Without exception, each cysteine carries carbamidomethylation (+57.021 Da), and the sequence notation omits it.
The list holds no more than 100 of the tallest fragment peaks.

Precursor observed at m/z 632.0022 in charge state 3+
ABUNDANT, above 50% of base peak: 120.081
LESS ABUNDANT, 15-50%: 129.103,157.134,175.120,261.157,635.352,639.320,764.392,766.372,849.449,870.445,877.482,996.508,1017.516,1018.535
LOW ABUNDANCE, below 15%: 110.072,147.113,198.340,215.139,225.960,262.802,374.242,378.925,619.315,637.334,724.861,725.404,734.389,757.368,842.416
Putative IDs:
#1 ALGQHSYLFLENFIGGK: 99%
Modifications: none; Elemental formula: C89H132N22O24; Calculated mass: 1892.9785 Da; Matched intensity: 61%; Precursor neutral mass: 1892.985 Da; Residues the ladder does not order: A1-Y7, N12-F13
Assignments: 110.072 immonium H, 120.081 immonium F, 129.103 y1-18, 147.113 y1, 157.134 a2, 261.157 y3, 374.242 y4, 635.352 y6, 757.368 b7, 764.392 y7, 870.445 b8, 877.482 y8, 1017.516 b9

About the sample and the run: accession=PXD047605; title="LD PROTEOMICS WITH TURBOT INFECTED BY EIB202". In terms of species, the sample is from Scophthalmus maximus. Sample conditions: material: liver lipid droplets; time: 48 hours post-injection; treatment: PBS injection (control). Protease used: trypsin. Spectra from Q Exactive HF, fragmentation method HCD.